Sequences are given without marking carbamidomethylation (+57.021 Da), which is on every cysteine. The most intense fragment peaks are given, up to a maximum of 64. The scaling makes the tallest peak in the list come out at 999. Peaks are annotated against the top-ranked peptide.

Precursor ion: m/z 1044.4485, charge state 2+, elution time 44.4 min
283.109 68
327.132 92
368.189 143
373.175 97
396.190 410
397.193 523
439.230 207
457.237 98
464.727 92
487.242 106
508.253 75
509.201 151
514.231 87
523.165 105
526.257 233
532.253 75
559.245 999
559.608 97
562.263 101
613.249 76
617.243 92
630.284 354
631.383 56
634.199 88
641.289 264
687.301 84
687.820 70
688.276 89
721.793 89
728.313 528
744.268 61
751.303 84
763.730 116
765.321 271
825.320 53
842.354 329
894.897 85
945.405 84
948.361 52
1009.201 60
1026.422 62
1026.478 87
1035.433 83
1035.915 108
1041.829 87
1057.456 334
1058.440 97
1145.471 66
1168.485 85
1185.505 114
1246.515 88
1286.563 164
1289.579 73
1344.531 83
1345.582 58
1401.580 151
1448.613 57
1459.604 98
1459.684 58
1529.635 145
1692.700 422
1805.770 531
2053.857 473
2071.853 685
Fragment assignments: y3 +YTR = 439.23, y4 +S = 526.26, y5 +D = 641.29, y6 +S = 728.31, y7 +N = 842.35, y9 +NT = 1057.46, y10 +Q = 1185.51, y11 +T = 1286.56, y12 +D = 1401.58, y14 +AG = 1529.64, y14 2+ = 765.32, y15 +Y = 1692.70, y16 +L = 1805.77, b3 +(pyro)-QGN = 283.11, b4 +L = 396.19, b5 +Y = 559.25, b6 +A = 630.28, b7 +G = 687.30, b11 = 1145.47, b12 +T = 1246.52, y4-H2O = 508.25, y7-NH3 = 825.32, y10-NH3 = 1168.49, y16-NH3 2+ = 894.90, b6-NH3 = 613.25, a4 = 368.19, prec-H2O 2+ = 1035.43, prec-NH3 2+ = 1035.92
Interpretation: (pyro)-QGNLYAGDTQNTNSDSYTR - firm
Modified residues: cyclisation to pyroglutamate on the N-terminus | Precursor error: -0.2 ppm | Share of listed intensity explained: 59% | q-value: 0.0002

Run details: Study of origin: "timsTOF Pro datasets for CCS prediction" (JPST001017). The sample originates from Escherichia coli. Tryptic digest of E. coli proteins, SCX StageTip fractionation, LC-MS/MS on timsTOF Pro with trapped ion mobility. Experimental condition: run type: fraction series; extract: tryptic digest, SCX StageTip fractionation; fraction: SCX fraction 2. Proteins were digested with trypsin. The instrument in this experiment was timsTOF Pro.